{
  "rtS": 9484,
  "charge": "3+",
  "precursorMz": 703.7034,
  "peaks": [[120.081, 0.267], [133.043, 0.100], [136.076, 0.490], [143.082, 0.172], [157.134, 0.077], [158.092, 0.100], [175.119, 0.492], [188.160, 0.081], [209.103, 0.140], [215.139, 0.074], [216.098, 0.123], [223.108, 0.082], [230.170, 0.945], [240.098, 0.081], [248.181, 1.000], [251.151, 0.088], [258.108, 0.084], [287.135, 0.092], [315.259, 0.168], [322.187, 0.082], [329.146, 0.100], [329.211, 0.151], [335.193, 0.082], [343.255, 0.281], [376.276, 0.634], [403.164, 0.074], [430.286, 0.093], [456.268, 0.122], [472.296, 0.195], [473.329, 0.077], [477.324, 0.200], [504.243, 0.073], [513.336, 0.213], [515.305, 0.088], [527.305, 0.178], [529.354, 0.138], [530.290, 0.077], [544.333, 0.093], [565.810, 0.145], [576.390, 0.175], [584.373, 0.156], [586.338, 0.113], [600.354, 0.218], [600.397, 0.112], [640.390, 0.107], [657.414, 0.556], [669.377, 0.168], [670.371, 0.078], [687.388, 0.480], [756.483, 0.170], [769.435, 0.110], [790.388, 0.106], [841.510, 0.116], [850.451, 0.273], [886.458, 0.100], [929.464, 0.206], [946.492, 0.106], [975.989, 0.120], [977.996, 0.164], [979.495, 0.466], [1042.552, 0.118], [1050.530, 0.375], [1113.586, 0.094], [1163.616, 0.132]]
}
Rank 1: [+229.1629]-LEQSYEALC[+57.0215]ELAAARR, near certain
Elemental formula: C87[13C]4H150N25[15N]O29S | Precursor error: -0.2 ppm | Cleavages seen: 11 of 15 | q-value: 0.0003 | From protein: Spectrin beta chain, non-erythrocytic 2 (SPTBN2, O15020) | Location: 619-634 | Organism: Homo sapiens | Precursor neutral mass: 2108.088 Da | Residues the ladder does not order: C9-E10, A12-R15
Peak identities:
133.043	C(cam) immonium
136.076	Y immonium
143.082	int AA
158.092	y1-17
175.119	y1
216.098	int QS
230.170	intact tag
240.098	int EQ-18
258.108	int EQ
315.259	a1
329.211	y6^2
343.255	b1
403.164	int LC[+57.0215]E
456.268	y4-17
472.296	b2
527.305	y5-17
530.290	y9^2
544.333	y5
565.810	y10^2
600.354	b3
640.390	y6-17
657.414	y6
669.377	b4-18
687.388	b4
769.435	y7-17
850.451	b5
929.464	y8-17
946.492	y8
979.495	b6
1042.552	y9-17
1050.530	b7
1113.586	y10-17
1163.616	b8
Another precursor seems to contribute: [+229.1629]-ISVAGVTSSNVGYLAHAIHQVTK[+229.1629] (4+), giving y1 376.276, b2 430.286, y2 477.324, b3 529.354, y3 576.390, b6 756.483, y5 841.510

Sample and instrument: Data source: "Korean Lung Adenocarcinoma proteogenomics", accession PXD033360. The sample derives from Homo sapiens. Proteolysis: trypsin. Peptides were fragmented with HCD and the spectra were recorded on Q Exactive.